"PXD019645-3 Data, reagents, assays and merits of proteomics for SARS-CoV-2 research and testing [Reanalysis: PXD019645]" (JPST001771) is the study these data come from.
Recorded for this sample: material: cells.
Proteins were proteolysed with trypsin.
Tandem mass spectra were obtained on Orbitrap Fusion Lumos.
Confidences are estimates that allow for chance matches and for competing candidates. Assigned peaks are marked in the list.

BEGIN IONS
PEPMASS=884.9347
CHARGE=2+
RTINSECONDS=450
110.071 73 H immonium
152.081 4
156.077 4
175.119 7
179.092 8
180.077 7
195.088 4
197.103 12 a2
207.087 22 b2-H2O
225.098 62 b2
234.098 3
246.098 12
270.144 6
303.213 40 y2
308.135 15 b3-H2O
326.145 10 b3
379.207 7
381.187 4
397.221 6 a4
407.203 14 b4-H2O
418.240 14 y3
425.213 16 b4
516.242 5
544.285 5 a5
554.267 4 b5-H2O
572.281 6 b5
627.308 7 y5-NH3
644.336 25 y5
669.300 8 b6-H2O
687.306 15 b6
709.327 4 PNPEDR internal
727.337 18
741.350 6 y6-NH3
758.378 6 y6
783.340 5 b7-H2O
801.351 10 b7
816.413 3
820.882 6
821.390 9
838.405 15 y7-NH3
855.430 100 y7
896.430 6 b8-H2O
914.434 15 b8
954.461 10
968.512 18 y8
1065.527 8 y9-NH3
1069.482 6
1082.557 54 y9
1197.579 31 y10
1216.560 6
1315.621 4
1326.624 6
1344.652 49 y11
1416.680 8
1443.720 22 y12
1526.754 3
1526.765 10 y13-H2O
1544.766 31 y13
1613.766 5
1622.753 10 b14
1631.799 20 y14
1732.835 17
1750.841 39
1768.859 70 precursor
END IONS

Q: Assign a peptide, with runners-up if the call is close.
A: HSTVFDNLPNPEDRK
Match confidence: 99%

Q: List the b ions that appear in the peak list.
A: b2, b3, b4, b5, b6, b7, b8 and b14.

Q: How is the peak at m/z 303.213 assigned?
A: m/z 303.213 is due to y2, that is, the last 2 residues (RK), charge 1+.